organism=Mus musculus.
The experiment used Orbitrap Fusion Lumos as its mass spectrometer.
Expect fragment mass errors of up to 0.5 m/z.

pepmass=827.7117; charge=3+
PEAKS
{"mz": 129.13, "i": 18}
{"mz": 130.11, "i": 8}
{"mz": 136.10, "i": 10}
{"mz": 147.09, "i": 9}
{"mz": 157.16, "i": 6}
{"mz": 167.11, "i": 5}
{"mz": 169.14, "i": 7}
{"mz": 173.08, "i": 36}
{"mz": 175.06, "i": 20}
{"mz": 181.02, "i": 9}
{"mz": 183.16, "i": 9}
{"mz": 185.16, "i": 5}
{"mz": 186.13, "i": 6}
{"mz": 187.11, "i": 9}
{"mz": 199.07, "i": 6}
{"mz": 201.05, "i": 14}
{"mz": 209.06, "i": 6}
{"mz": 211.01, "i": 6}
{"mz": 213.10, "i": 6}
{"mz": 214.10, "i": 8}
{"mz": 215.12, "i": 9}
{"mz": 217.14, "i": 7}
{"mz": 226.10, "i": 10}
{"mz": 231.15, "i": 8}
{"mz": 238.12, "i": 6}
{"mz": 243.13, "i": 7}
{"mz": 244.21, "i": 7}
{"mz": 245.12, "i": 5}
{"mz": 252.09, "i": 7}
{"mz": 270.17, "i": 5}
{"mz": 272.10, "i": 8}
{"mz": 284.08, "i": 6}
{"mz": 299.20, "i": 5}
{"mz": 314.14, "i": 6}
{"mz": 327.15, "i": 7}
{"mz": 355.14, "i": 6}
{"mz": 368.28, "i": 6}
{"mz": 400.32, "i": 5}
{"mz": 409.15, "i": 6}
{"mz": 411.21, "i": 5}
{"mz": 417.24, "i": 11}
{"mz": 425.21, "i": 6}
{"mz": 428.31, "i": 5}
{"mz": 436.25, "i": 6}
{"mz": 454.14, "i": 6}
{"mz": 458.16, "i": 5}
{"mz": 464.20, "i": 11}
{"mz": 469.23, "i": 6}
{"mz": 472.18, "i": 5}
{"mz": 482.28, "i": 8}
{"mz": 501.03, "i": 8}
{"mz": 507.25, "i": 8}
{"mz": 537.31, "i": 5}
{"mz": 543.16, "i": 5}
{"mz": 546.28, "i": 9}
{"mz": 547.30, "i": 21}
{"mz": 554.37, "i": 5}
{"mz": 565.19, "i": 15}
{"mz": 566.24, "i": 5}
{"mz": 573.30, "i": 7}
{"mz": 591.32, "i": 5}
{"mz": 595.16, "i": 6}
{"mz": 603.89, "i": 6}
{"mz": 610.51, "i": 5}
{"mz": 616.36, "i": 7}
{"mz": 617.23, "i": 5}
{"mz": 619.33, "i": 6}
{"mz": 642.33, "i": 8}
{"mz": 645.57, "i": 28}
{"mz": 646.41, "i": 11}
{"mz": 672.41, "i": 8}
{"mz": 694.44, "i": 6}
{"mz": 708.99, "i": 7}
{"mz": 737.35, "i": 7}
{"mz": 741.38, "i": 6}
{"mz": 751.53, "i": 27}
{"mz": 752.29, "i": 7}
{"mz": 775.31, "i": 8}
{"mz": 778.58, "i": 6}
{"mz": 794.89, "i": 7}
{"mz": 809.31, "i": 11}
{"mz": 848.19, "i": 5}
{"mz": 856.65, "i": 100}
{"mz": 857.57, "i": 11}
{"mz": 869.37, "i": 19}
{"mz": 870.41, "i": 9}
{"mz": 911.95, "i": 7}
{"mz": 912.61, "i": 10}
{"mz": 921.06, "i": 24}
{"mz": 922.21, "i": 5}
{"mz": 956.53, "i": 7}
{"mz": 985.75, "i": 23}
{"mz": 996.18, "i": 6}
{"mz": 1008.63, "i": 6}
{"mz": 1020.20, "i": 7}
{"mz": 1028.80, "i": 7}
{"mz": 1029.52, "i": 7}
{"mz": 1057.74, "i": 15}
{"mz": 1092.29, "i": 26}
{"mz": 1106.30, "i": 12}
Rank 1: TVS[+79.9663]GSEEPLPDTYRPPEELER (0.85); TVSGS[+79.9663]EEPLPDTYRPPEELER (0.10)
The site of the modification is ambiguous.
Modifications: phosphorylation on S3
Calculated mass: 2480.1108 Da
Mass error: +1.0 ppm
Protein: Opalin (Opalin, Q7M750)
Residues: 109-129
Assignments (top candidate): 136.10 -> imm(Y), 173.08 -> a2, 175.06 -> y1, 183.16 -> b2-H2O, 201.05 -> b2, 270.17 -> b3-H3PO4, 327.15 -> b4-H3PO4, 417.24 -> y3, 543.16 -> b6-H3PO4, 546.28 -> y4, 645.57 -> y10²⁺, 751.53 -> y12²⁺, 856.65 -> y14²⁺, 869.37 -> y7, 870.41 -> y7 M+1, 921.06 -> y15²⁺, 985.75 -> y16²⁺, 1057.74 -> y18²⁺